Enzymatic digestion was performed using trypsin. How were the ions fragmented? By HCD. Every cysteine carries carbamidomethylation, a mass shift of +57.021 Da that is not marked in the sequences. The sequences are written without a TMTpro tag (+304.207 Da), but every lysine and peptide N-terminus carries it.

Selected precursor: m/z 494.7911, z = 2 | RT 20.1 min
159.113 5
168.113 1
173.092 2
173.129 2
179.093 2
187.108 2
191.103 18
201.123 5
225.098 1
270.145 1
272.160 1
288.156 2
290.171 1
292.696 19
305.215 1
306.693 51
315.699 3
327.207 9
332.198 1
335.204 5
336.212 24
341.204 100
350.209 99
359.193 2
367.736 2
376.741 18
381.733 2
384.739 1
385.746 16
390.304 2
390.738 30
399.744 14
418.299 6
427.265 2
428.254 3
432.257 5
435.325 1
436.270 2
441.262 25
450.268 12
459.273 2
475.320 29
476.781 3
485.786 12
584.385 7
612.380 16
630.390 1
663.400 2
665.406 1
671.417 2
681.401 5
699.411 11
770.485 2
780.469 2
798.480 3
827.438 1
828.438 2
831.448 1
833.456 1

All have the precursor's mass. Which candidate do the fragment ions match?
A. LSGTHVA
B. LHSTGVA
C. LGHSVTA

C, sequence LGHSVTA.

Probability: 0.98
Matched peaks:
y2: 191.103
y3: 290.171
b1: 418.299
b2: 475.320
b3: 612.380
b4: 699.411
b4++: 350.209
b5: 798.480
b5++: 399.744
b6++: 450.268
y2-H2O: 173.092
y3-H2O: 272.160
y4-H2O: 359.193
b4-H2O: 681.401
b4-H2O++: 341.204
b5-H2O: 780.469
b5-H2O++: 390.738
b6-H2O++: 441.262
a1: 390.304
a3: 584.385
a4: 671.417
a5: 770.485
parent-H2O++: 485.786
SV-CO internal: 159.113
VT-CO internal: 173.129
SV internal: 187.108
VT internal: 201.123
HS internal: 225.098
SVT-H2O internal: 270.145
SVT internal: 288.156
tag ion: 305.215